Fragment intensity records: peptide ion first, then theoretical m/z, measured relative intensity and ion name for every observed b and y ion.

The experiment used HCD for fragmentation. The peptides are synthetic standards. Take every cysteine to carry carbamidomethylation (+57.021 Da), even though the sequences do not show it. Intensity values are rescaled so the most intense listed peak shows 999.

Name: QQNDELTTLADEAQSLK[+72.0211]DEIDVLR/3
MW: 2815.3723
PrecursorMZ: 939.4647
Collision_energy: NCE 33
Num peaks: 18
175.12 502 y1
257.12 108 b2
288.20 271 y2
387.27 447 y3
502.30 446 y4
530.29 55 y8^2+
615.24 163 b5
615.38 222 y5
728.32 102 b6
744.43 385 y6
829.37 58 b7
859.45 955 y7
930.42 159 b8
1059.57 999 y8
1172.65 407 y9
1259.68 844 y10
1387.74 324 y11
1458.78 174 y12

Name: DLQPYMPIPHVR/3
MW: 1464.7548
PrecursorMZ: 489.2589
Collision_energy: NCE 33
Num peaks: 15
175.12 184 y1
206.13 21 y3^2+
229.12 232 b2
254.65 97 y4^2+
274.19 48 y2
357.18 63 b3
359.72 41 y6^2+
411.25 67 y3
425.24 18 y7^2+
454.23 18 b4
508.30 692 y4
621.38 71 y5
718.44 999 y6
849.48 299 y7
1012.54 169 y8

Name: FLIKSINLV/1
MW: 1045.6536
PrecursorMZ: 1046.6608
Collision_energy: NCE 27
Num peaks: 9
261.16 260 b2
374.24 200 b3
502.34 180 b4
589.37 310 b5
673.42 440 y6
702.45 509 b6
786.51 220 y7
816.50 390 b7
929.58 999 b8

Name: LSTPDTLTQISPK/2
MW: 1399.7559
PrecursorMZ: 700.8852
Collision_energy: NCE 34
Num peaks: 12
147.11 154 y1
201.12 23 b2
244.17 999 y2
302.17 96 b3
399.22 732 b4
514.25 20 b5
600.83 19 y11^2+
728.38 28 b7
829.43 90 b8
957.49 23 b9
1157.60 41 b11
1200.65 213 y11

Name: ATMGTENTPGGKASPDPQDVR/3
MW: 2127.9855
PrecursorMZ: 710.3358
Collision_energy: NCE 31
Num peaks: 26
173.09 250 b2
175.12 50 y1
274.19 539 y2
307.67 40 y5^2+
361.15 50 b4
389.21 10 y3
413.71 80 y7^2+
457.22 20 y8^2+
462.20 20 b5
556.79 20 y10^2+
585.30 20 y11^2+
613.81 30 y12^2+
614.33 999 y5
662.34 639 y13^2+
712.86 160 y14^2+
729.35 30 y6
769.88 190 y15^2+
806.33 30 b8
826.41 300 y7
834.40 190 y16^2+
884.93 190 y17^2+
913.44 819 y8
978.96 290 y19^2+
984.47 150 y9
1226.61 20 y12
1323.67 100 y13

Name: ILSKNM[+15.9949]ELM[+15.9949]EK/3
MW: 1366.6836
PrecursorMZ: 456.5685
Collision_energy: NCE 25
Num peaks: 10
147.11 20 y1
227.18 100 b2
276.16 10 y2
423.19 20 y3
527.75 60 y8^2+
536.27 20 y4
571.27 999 y9^2+
627.81 569 y10^2+
665.32 10 y5
926.40 50 y7

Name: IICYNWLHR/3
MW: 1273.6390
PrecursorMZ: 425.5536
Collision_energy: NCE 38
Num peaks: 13
175.12 999 y1
227.18 80 b2
306.17 20 y4^2+
312.18 779 y2
363.20 10 y5^2+
387.21 50 b3
425.26 769 y3
444.73 20 y6^2+
524.74 20 y7^2+
611.34 519 y4
725.38 889 y5
888.45 490 y6
1048.48 230 y7

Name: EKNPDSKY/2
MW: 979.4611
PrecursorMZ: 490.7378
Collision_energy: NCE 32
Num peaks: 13
182.08 452 y1
258.14 147 b2
305.15 42 y5^2+
310.18 200 y2
372.19 410 b3
397.21 463 y3
400.20 74 b7^2+
426.22 74 y7^2+
512.24 168 y4
584.27 74 b5
609.29 999 y5
723.33 431 y6
799.39 84 b7

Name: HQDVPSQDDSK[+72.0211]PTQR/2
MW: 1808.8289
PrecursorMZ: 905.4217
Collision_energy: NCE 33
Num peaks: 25
175.12 103 y1
266.12 250 b2
303.18 36 y2
381.15 339 b3
404.23 10 y3
452.23 152 y7^2+
480.22 337 b4
501.28 164 y4
577.27 10 b5
665.82 55 y11^2+
701.39 25 y5
715.35 13 y12^2+
788.43 212 y6
903.45 150 y7
907.39 21 b8
1018.48 51 y8
1022.42 36 b9
1109.45 10 b10
1146.54 29 y9
1233.57 78 y10
1309.57 26 b11
1330.62 999 y11
1429.69 142 y12
1544.72 246 y13
1672.78 38 y14

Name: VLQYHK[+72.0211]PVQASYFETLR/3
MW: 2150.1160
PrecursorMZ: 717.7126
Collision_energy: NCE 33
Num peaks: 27
175.12 235 y1
213.16 331 b2
288.20 73 y2
341.22 379 b3
389.25 272 y3
421.23 148 b6^2+
469.76 95 b7^2+
518.29 350 y4
519.29 156 b8^2+
583.32 74 b9^2+
618.84 50 b10^2+
641.34 120 b5
662.36 34 b11^2+
665.36 797 y5
828.43 599 y6
841.46 852 b6
915.46 999 y7
938.51 101 b7
969.99 29 y15^2+
986.49 925 y8
1026.53 37 y16^2+
1037.58 390 b8
1114.55 481 y9
1165.64 42 b9
1213.62 49 y10
1310.67 473 y11
1510.79 71 y12